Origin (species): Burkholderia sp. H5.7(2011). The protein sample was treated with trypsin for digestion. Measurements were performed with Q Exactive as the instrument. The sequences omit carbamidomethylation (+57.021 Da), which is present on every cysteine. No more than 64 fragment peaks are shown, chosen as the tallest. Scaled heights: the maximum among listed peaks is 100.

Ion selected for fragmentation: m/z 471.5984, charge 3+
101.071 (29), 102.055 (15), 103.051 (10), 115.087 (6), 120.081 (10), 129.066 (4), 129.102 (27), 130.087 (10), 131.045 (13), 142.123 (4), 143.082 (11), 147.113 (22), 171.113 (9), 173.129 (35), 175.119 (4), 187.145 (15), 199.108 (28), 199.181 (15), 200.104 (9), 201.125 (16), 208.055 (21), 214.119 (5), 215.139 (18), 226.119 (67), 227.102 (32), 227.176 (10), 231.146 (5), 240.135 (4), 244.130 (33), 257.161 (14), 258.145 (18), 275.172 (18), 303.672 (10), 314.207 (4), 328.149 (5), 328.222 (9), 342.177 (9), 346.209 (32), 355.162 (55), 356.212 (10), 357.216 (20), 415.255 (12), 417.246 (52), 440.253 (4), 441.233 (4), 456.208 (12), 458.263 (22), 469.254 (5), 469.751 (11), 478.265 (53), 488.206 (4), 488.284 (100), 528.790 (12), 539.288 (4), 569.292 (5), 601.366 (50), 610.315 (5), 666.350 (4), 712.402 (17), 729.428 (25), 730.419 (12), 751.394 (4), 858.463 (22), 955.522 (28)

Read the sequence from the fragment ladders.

For the precursor at m/z 471.5984 in charge state 3+, the neutral mass is 1411.773 Da.

y-ion ladder, read starting at the C-terminus, from H2O plus a proton (19.018):
y1 147.113: +128.095 = K
y2 275.172: +128.059 = Q
y3 346.209: +71.037 = A
y4 417.246: +71.037 = A
y5 488.284: +71.038 = A
y6 601.366: +113.082 = L/I
y7 729.428: +128.062 = Q
y8 858.463: +129.035 = E
y9 955.522: +97.059 = P
From the last y ion to the whole peptide (MH+): 457.26 = a gap (residues unknown)

The b-ion series, read from the N-terminus, with a start of 1.007 (one proton):
b1 131.045: +130.038 = S with the terminal +43.01
b2 244.130: +113.085 = L/I
b3 357.216: +113.086 = L/I
b4 458.263: +101.047 = T

The matching peptide is [+43.0058]-SLLTPEQIAAAQK; 1411.767 Da is its calculated mass. Caveat: nothing in these steps tells L from I.

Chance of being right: 0.90
Peak identities: y_5 488.28, b_2-H2O 226.12, int(PEQ) 355.16, y_9^2 478.27, y_4 417.25, y_6 601.37, b_2 244.13, y_3 346.21, int(PE) 227.10, imm. Q 101.07, int(TP) 199.11, y_9 955.52, y_1-H2O 129.10, y_7 729.43, y_1 147.11, b_4 458.26, y_8 858.46, b_3 357.22, int(LT) 215.14, y_2-NH3 258.15, y_2 275.17, y_7-NH3 712.40, int(LL-CO) 199.18, int(LT-CO) 187.15, imm. E 102.06, y_2-H2O 257.16, b_1 131.05, y_10^2 528.79, int(TPEQ) 456.21, int(AA) 143.08, y_9-NH3^2 469.75, y_1-NH3 130.09, int(LL) 227.18, a_1 103.05, int(AQ) 200.10, int(AAAQ) 342.18, int(LLT) 328.22, int(TP-CO) 171.11, int(AA-CO) 115.09, int(TPE) 328.15, int(AAA) 214.12, b_4-H2O 440.25, int(PEQIA) 539.29, b_6-H2O 666.35, int(LTPE) 441.23